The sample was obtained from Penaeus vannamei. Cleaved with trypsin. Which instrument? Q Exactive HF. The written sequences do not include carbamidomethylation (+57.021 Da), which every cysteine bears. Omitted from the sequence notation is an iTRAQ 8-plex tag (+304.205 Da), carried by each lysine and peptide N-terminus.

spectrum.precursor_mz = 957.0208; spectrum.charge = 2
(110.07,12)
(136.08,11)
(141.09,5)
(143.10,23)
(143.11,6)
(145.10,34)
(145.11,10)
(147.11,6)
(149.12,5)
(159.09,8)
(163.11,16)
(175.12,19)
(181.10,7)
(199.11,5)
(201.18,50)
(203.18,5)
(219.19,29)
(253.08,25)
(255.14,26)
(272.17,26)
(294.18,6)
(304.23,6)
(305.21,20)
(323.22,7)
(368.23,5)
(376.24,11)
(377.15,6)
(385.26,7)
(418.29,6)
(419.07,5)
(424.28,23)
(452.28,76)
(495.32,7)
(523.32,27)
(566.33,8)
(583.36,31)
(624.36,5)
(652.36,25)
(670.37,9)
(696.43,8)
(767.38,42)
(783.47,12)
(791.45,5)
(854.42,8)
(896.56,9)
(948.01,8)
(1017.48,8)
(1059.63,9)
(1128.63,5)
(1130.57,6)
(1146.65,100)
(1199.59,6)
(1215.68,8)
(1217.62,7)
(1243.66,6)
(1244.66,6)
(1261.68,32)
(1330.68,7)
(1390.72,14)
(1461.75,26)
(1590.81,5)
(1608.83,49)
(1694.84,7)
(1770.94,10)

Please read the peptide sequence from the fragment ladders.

The 2+ precursor ion, m/z 957.0208, has neutral mass 1912.027 Da.

Stepping through the y ions from the C-terminus, beginning from water plus a proton (19.018):
y1 175.12: +156.10 = R
y2 272.17: +97.05 = P
y3 385.26: +113.09 = L/I
y5 583.36: +198.10 = a gap, perhaps P + T
y6 696.43: +113.07 = L/I
y7 783.47: +87.04 = S
y8 896.56: +113.09 = L/I
y9 1059.63: +163.07 = Y
y10 1146.65: +87.02 = S
y11 1261.68: +115.03 = possibly D
y12 1390.72: +129.04 = E
y13 1461.75: +71.03 = A
End of the y ladder to MH+: 451.28 = F with the terminal +304.21

From the N-terminus, the b series, with one proton (1.007) as its origin:
b1 452.28: +451.27 = F with the terminal +304.21
b2 523.32: +71.04 = A
b3 652.36: +129.04 = E
b4 767.38: +115.02 = possibly D
b5 854.42: +87.04 = S
b6 1017.48: +163.06 = Y
b7 1130.57: +113.09 = L/I
b8 1217.62: +87.05 = S

What the steps support is FAE[gap 115.02]SYLSL[gap 198.10]LPR; they leave the rest open. L stands for leucine or isoleucine, which have the same mass.

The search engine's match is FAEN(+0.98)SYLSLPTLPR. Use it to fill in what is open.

115.02 = N(+0.98) (calculated 115.027)
198.10 = PT (calculated 198.100)
Whole peptide: calculated 1912.025 Da, measured 1912.027.

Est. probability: 0.99
Matched peaks:
Imm-Y	136.08
y1	175.12
internal-PT-H2O	181.10
internal-PT	199.11
y2-NH3	255.14
y2	272.17
y3-NH3	368.23
y3	385.26
a1	424.28
b1	452.28
a2	495.32
b2	523.32
y5-NH3	566.33
y5	583.36
a3	624.36
b3	652.36
y6	696.43
b4	767.38
y7	783.47
b5	854.42
y8	896.56
precursor-H2O^2+	948.01
b6	1017.48
y9	1059.63
y10-H2O	1128.63
b7	1130.57
y10	1146.65
b8-H2O	1199.59
b8	1217.62
y11-H2O	1243.66
y11-NH3	1244.66
y11	1261.68
b9	1330.68
y12	1390.72
y13	1461.75